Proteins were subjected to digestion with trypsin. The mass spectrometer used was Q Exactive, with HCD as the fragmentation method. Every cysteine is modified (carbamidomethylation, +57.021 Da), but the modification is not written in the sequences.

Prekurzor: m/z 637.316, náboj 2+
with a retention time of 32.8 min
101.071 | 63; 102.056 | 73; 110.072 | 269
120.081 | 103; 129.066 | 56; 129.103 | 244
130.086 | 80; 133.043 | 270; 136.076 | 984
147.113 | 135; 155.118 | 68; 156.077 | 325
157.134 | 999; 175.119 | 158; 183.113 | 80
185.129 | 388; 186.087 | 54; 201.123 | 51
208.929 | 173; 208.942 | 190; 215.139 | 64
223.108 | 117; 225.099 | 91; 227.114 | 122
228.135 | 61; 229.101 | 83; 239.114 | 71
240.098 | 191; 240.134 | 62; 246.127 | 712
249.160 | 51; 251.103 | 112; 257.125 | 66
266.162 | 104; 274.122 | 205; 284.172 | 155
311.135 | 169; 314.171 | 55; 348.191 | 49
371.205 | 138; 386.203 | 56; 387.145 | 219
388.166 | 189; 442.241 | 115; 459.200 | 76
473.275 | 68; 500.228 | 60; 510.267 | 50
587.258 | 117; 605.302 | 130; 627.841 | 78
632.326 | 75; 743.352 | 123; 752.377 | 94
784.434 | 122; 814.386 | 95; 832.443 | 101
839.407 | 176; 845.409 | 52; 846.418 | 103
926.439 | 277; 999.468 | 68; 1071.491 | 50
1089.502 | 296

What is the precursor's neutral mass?
It is 1272.617 Da, since (m/z − 1.00728) × 2 gives that value.

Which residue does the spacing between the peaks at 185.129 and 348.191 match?
Observed difference: 163.062. Matching residue: tyrosine (Y). Residue mass: 163.063.

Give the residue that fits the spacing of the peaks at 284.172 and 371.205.
Between the peaks lies a gap of 87.033, matching serine (S), for which the residue mass is 87.032.

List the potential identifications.
  AIYSSFYASHK, 99%

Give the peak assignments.
157.134 (a2); 136.076 (Y immonium); 185.129 (b2); 1089.502 (y9); 926.439 (y8); 110.072 (H immonium); 129.103 (y1-H2O); 839.407 (y7); 284.172 (y2); 371.205 (y3); 147.113 (y1); 605.302 (y5); 223.108 (int. YS-CO); 442.241 (y4); 251.103 (int. YS); 266.162 (y2-H2O); 120.081 (F immonium); 814.386 (b7-H2O); 752.377 (y6); 225.099 (int. SH); 130.086 (y1-NH3); 459.200 (int. YASH); 1071.491 (y9-H2O); 348.191 (b3)

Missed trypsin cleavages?
No site was missed.

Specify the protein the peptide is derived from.
VWFA domain-containing protein (A0A1I8JFZ9), residues 326 to 336; the same sequence is also encoded elsewhere (other genes: 8).